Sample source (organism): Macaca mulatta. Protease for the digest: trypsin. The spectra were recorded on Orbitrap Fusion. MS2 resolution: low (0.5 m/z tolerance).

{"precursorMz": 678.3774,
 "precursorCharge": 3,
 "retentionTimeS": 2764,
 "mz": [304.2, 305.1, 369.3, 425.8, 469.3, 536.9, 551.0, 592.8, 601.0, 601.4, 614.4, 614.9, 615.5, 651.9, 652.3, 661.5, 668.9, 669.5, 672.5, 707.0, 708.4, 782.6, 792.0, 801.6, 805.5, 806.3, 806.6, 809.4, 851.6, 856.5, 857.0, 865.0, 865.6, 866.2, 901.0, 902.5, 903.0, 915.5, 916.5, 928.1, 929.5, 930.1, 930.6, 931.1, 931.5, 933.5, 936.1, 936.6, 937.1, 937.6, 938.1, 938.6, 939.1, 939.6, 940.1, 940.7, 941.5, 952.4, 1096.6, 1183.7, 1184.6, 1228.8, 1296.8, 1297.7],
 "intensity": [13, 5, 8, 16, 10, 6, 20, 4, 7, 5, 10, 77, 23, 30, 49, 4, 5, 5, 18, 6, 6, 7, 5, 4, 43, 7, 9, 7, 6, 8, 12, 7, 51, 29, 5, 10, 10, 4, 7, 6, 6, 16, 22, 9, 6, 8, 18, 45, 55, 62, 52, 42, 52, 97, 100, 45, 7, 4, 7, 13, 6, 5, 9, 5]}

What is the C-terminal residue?
R = arginine.

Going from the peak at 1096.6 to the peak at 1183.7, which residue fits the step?
The observed gap, 87.1, agrees with the residue mass of serine (S), 87.0.

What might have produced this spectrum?
(tmtpro)-K(tmtpro)ISYQPSSTEER
Reliability: 0.99

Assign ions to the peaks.
  304.2 y2
  369.3 b1^2+
  425.8 b2^2+
  469.3 b3^2+
  551.0 b4^2+
  614.9 b5^2+
  672.5 parent-H2O^3+
  707.0 b7^2+
  708.4 y6
  792.0 b9-H2O^2+
  805.5 y7
  806.3 y7 isotope
  865.6 b10^2+
  915.5 y8-H2O
  930.1 b11^2+
  933.5 y8
  937.6 b3
  1096.6 y9
  1183.7 y10
  1184.6 y10 isotope
  1228.8 b5
  1296.8 y11
  1297.7 y11 isotope

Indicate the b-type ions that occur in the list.
b1, b2, b3, b4, b5, b7, b10 and b11.

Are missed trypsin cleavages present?
Uncut after K1; total 1.